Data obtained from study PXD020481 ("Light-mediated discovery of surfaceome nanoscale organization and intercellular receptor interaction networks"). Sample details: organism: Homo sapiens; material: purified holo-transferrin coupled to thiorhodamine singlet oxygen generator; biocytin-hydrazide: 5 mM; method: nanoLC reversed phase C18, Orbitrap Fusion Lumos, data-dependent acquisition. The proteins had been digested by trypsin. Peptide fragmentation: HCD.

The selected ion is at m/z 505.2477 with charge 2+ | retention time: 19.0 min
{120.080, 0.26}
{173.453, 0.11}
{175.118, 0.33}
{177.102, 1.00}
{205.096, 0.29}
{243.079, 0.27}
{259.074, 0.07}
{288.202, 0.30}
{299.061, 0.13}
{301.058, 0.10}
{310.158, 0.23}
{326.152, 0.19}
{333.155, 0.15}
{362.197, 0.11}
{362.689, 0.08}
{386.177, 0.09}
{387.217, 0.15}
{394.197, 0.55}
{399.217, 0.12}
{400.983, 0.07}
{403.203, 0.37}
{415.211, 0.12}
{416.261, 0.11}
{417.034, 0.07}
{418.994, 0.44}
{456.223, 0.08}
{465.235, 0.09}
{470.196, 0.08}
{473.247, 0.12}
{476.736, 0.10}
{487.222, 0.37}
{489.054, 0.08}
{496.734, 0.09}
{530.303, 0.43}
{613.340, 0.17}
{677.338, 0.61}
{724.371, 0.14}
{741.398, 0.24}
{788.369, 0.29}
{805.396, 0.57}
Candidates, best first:
1. GFQM[Oxidation]NQLR [99%]
Chemical formula: C42H68N14O13S; Theoretical neutral mass: 1008.4811 Da; Intensity explained: 59%; Cleavages seen: 7 of 7; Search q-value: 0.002; From protein: Serotransferrin (TF, P02787); Protein positions: 125-132; Organism: Homo sapiens; Termini: one end was not made by the enzyme
Explained peaks: a2 (177.10), y5 (677.34), y6 (805.40), y4 (530.30), y6++ (403.20), y1 (175.12), y2 (288.20), y6-NH3 (788.37), b2 (205.10), imm(F) (120.08), y6-CH4SO (741.40), y5-CH4SO (613.34), b3 (333.16), p-CH4SO++ (473.25), y3 (416.26), y7++ (476.74), p-NH3++ (496.73)